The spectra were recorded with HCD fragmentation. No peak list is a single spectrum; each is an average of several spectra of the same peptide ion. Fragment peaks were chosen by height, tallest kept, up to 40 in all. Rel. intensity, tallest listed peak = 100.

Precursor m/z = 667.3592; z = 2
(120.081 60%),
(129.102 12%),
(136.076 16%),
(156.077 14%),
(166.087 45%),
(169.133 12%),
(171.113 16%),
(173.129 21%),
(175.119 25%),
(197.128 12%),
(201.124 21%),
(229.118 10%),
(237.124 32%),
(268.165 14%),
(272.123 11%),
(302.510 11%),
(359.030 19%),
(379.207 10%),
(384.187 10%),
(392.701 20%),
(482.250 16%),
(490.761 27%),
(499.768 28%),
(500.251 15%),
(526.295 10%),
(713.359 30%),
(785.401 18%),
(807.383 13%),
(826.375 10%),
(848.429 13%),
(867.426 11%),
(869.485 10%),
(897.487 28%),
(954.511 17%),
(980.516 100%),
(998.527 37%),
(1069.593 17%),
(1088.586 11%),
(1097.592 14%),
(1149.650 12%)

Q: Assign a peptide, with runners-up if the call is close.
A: LRDDVNALTVAF
Posterior probability: 99%
Alternatives: none

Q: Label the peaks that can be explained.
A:
y1	166.087
y2	237.124
b4	500.251
b6	713.359
b7++	392.701
b8	897.487
b9	998.527
b9++	499.768
b10	1097.592
b7-NH3++	384.187
b9-H2O	980.516
b9-H2O++	490.761
a8	869.485
a10	1069.593
internal VA	171.113
internal TV-CO	173.129
internal TV	201.124
immonium F	120.081

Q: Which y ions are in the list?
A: y1 and y2.

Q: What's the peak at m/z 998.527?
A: The identity of the m/z 998.527 peak is b9: the first 9 residues (LRDDVNALT), charge 1+.

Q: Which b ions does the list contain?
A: b4, b6, b7, b8, b9 and b10.